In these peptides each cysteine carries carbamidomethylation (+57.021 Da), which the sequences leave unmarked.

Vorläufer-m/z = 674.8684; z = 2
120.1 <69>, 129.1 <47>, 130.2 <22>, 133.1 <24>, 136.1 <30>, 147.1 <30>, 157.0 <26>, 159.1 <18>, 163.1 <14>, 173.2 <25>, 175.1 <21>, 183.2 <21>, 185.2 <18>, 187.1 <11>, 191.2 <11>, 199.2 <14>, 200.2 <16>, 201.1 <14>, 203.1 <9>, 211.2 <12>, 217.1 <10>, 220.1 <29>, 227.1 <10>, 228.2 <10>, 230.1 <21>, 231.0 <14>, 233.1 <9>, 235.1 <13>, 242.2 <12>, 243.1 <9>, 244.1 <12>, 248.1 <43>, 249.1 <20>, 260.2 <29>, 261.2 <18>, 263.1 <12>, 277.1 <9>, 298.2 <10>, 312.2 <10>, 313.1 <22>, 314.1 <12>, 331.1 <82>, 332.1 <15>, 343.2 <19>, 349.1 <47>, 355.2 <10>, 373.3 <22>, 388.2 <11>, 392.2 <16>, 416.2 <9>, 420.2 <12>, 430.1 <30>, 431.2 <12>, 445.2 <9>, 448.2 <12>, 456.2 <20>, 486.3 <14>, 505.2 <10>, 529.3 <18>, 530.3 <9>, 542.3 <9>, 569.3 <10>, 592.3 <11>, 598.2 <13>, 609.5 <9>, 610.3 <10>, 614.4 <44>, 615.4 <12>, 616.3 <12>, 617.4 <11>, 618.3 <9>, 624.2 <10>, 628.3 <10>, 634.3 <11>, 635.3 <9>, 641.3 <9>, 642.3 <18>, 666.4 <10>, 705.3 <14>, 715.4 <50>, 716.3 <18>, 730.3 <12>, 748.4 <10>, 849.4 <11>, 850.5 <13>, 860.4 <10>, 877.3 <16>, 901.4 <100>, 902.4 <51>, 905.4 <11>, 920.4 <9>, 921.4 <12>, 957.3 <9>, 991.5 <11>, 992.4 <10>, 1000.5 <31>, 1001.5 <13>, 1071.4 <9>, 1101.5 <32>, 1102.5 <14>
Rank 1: CSTVWTGALILK (prob. 99%)
Calculated monoisotopic mass: 1347.7221 Da
Mass error: +0.1 ppm
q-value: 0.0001
Protein: RNA-binding protein spenito (nito, Q7KMJ6)
Taxon: Drosophila melanogaster
Peaks accounted for:
901.4,y8
331.1,b3-18
902.4,y8 isotope
715.4,y7
349.1,b3
129.1,y1-18
614.4,y6
248.1,b2
1101.5,y10
1000.5,y9
147.1,y1
430.1,b4-18
260.2,y2
220.1,a2
133.1,a1
373.3,y3
230.1,b2-18
716.3,y7 isotope
159.1,immonium W
1102.5,y10 isotope
486.3,y4
1001.5,y9 isotope
448.2,b4
431.2,b4-18 isotope
242.2,y2-18
615.4,y6 isotope
420.2,a4
634.3,b5

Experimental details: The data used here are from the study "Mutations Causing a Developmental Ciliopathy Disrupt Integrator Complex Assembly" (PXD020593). The study's record names Drosophila melanogaster and Homo sapiens. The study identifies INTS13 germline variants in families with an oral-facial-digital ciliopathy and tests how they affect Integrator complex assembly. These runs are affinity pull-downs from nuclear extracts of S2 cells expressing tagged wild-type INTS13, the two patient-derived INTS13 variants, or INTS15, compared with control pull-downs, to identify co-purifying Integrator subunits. Conditions of this sample: strain: S2. Cleaved with trypsin. Mass spectrometer: Orbitrap Fusion. Low-resolution MS/MS; allow 0.5 m/z on fragment masses.